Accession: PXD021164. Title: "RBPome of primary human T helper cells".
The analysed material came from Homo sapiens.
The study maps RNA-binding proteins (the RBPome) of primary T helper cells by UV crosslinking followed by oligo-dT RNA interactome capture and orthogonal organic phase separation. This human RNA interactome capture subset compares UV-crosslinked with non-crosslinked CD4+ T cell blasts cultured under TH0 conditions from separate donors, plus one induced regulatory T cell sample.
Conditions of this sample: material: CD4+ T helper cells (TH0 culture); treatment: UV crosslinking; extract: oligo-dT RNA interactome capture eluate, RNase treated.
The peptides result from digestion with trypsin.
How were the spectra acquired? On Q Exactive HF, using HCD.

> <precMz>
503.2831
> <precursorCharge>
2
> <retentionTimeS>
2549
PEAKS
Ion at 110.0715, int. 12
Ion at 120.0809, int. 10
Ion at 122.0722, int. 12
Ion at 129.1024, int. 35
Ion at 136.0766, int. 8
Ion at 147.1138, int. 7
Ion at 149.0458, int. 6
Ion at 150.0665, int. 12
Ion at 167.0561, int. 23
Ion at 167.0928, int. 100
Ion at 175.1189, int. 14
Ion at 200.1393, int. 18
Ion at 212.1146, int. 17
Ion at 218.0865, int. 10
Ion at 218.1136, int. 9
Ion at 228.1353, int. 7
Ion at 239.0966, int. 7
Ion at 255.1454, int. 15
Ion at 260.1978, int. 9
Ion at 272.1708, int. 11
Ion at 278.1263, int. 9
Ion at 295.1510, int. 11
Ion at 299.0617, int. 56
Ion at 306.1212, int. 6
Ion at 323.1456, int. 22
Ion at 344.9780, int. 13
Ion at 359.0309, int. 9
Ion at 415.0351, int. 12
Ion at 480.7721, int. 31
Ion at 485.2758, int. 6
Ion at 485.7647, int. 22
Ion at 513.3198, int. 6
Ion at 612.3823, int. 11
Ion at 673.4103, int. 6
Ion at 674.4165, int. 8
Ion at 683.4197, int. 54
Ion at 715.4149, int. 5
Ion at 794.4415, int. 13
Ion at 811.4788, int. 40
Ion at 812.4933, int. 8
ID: H[Carbamidomethyl]QAVQLPR
Est. probability: 60%
Other contenders: [Carbamidomethyl]-HQAVQLPR (confidence 25%)
The peaks do not settle the modification site.
Protein match: Polypyrimidine tract-binding protein 3 (PTBP3, O95758) | Species: Homo sapiens
What each peak is for the first candidate:
110.0715 → imm(H)
167.0928 → a1
175.1189 → y1
200.1393 → int VQ-28
228.1353 → int VQ
255.1454 → y2-17
272.1708 → y2
295.1510 → a2
306.1212 → b2-17
323.1456 → b2
612.3823 → y5
683.4197 → y6
811.4788 → y7